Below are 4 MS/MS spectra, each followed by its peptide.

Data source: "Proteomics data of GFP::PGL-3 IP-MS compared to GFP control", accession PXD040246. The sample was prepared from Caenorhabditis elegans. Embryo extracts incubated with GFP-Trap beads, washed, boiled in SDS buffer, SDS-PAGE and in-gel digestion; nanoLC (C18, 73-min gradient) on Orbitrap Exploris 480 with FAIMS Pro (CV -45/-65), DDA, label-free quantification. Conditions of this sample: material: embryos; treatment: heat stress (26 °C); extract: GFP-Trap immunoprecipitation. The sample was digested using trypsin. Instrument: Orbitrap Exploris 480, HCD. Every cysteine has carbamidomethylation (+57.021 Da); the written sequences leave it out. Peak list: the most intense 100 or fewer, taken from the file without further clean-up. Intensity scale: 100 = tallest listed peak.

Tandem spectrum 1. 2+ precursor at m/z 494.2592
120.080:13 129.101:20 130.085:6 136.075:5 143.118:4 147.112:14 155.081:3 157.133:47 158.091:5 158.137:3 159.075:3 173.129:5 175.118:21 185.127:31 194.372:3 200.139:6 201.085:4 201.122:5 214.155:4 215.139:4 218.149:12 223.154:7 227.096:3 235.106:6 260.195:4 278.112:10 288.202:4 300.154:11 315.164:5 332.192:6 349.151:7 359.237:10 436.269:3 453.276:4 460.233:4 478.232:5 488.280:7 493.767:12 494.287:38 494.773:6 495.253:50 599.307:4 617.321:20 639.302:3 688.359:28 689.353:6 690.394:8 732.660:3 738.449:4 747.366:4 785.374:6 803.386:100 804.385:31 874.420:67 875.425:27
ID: IADAEEAIR 99%
Fragment ions: {"157.13": "a2", "158.09": "y1-NH3", "158.14": "a2 13C", "175.12": "y1", "185.13": "b2", "201.09": "AE internal", "288.20": "y2", "300.15": "b3", "359.24": "y3", "488.28": "y4", "599.31": "y5-H2O", "617.32": "y5", "688.36": "y6", "785.37": "y7-H2O", "803.39": "y7", "804.39": "y7 13C", "874.42": "y8", "875.43": "y8 13C"}

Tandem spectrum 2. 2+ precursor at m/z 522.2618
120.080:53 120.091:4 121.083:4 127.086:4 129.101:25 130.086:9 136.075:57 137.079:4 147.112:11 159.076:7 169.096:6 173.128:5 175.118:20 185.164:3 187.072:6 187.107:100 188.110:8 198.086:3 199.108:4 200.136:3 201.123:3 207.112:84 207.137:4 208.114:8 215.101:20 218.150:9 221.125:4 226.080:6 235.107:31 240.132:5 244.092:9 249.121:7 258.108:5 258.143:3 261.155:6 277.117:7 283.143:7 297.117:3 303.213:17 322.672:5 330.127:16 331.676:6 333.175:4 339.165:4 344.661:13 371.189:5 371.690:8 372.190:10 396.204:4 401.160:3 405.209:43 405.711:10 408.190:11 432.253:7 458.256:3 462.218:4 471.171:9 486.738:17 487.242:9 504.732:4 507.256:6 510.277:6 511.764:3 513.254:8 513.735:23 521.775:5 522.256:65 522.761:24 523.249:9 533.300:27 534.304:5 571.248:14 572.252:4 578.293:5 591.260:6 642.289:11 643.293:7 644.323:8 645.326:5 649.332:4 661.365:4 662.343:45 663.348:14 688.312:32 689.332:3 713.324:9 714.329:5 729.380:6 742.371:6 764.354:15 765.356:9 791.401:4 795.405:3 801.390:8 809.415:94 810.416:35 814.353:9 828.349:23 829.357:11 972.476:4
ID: AYFETEKR 99%
Fragment ions: {"120.08": "imm. F", "121.08": "imm. F 13C", "136.08": "imm. Y", "137.08": "imm. Y 13C", "175.12": "y1", "207.11": "a2", "208.11": "a2 13C", "235.11": "b2", "240.13": "EK-H2O internal", "249.12": "FE-CO internal", "258.14": "EK internal", "277.12": "FE internal", "303.21": "y2", "322.67": "y5-H2O^2", "331.68": "y5^2", "396.20": "y6-H2O^2", "405.21": "y6^2", "405.71": "y6^2 13C", "432.25": "y3", "486.74": "y7^2", "487.24": "y7^2 13C", "513.25": "parent-H2O^2", "522.26": "parent^2", "522.76": "parent^2 13C", "533.30": "y4", "534.30": "y4 13C", "644.32": "y5-H2O", "645.33": "y5-H2O 13C", "662.34": "y5", "663.35": "y5 13C", "791.40": "y6-H2O", "809.42": "y6", "810.42": "y6 13C", "972.48": "y7"}

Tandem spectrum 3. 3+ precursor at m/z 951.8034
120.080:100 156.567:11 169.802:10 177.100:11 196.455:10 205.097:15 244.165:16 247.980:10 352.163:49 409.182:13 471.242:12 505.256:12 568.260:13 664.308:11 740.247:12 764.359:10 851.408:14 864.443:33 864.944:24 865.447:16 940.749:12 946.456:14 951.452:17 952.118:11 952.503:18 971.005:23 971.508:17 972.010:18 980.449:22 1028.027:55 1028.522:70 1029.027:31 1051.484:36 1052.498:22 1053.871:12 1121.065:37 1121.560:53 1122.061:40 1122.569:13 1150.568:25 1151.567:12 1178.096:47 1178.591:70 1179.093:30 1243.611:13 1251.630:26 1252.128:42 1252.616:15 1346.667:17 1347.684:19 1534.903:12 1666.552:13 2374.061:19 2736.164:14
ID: FGFFNWNNVRPQPVVAESTASSSSPK 99%
Fragment ions: {"120.08": "imm. F", "177.10": "a2", "205.10": "b2", "244.17": "y2", "352.16": "b3", "505.26": "y5", "851.41": "y9", "864.44": "y17^2", "864.94": "y17^2 13C", "865.45": "y17^2 13C2", "971.01": "y19^2", "971.51": "y19^2 13C", "972.01": "y19^2 13C2", "980.45": "y10", "1028.03": "y20^2", "1028.52": "y20^2 13C", "1029.03": "y20^2 13C2", "1051.48": "y11", "1121.07": "y21^2", "1121.56": "y21^2 13C", "1122.06": "y21^2 13C2", "1122.57": "y21^2 13C3", "1150.57": "y12", "1151.57": "y12 13C", "1178.10": "y22^2", "1178.59": "y22^2 13C", "1179.09": "y22^2 13C2", "1251.63": "y23^2", "1252.13": "y23^2 13C", "1346.67": "y14"}

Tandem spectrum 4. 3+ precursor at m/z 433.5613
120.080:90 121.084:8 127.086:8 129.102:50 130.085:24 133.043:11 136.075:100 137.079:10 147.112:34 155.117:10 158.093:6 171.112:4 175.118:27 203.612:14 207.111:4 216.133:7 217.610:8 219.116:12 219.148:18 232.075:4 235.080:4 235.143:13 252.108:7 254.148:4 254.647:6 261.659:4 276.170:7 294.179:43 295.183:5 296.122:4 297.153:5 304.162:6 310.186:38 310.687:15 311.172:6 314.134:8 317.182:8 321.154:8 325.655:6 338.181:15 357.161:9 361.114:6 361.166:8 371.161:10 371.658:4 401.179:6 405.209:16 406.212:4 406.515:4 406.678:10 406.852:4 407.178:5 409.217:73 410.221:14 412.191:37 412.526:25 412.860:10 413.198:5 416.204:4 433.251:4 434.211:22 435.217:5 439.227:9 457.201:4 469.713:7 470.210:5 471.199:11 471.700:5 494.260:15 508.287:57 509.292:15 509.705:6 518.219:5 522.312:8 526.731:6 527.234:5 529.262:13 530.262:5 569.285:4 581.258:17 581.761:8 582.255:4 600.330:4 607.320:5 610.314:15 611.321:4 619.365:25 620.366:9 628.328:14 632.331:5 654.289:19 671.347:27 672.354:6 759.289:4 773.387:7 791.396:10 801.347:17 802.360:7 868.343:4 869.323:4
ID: SKTPDVYVAYR 99%
Fragment ions: {"136.08": "imm. Y", "137.08": "imm. Y 13C", "158.09": "y1-NH3", "175.12": "y1", "216.13": "b2", "254.65": "y4^2", "296.12": "TPD-H2O internal", "314.13": "TPD internal", "317.18": "b3", "321.15": "y2-NH3", "338.18": "y2", "409.22": "y3", "410.22": "y3 13C", "508.29": "y4", "509.29": "y4 13C", "529.26": "b5", "530.26": "b5 13C", "600.33": "a6", "610.31": "b6-H2O", "611.32": "b6-H2O 13C", "628.33": "b6", "671.35": "y5", "672.35": "y5 13C", "773.39": "b7-H2O", "791.40": "b7"}